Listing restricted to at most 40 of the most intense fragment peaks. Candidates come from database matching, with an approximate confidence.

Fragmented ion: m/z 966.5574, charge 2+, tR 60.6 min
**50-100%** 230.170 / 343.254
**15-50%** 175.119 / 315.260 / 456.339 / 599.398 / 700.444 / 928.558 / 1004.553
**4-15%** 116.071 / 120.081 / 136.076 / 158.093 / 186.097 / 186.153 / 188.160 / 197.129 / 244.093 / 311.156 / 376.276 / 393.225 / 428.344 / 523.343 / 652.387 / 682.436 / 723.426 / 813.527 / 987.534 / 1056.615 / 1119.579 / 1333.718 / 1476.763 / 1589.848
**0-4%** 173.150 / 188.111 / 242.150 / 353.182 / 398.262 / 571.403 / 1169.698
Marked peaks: 230.170 is tag ion; 343.254 is b1+; 456.339 is b2+; 315.260 is a1+; 1004.553 is y8+; 599.398 is b3+; 175.119 is y1+; 928.558 is b6+; 700.444 is b4+; 393.225 is y3+; 1056.615 is b7+; 120.081 is imm(F); 1333.718 is y11+; 682.436 is b4-H2O+; 1589.848 is y13+; 244.093 is DQ internal; 158.093 is y1-NH3+; 813.527 is b5+; 987.534 is y8-NH3+; 1476.763 is y12+; 1119.579 is y9+; 428.344 is a2+; 1169.698 is b8+; 571.403 is a3+; 242.150 is QL internal
Peptide call: (tmt)-LLE(me)TIDQLQLEFAR
Confidence in the match: 0.90
Monoisotopic mass: 1931.0931 Da
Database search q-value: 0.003
Protein: Alpha-actinin-3 (Actn3, O88990)
Location: 516-529

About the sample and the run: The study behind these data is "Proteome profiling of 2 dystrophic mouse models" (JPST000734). The origin of the sample is Mus musculus. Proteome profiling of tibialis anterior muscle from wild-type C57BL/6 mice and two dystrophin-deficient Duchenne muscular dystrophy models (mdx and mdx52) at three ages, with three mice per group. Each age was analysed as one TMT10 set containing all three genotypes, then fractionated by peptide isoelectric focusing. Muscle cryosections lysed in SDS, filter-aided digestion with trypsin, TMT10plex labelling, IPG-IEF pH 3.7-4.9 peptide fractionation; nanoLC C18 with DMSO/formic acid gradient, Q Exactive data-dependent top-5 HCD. Sample conditions: strain: C57BL/6 background; material: tibialis anterior muscle; health: mixed: healthy and Duchenne muscular dystrophy models; time: 80 weeks of age; multiplexed genotypes: wild type, mdx, mdx52 (3 mice each); fraction: IEF fraction 37. Digestion enzyme: trypsin. Instrument and fragmentation method: Q Exactive, HCD.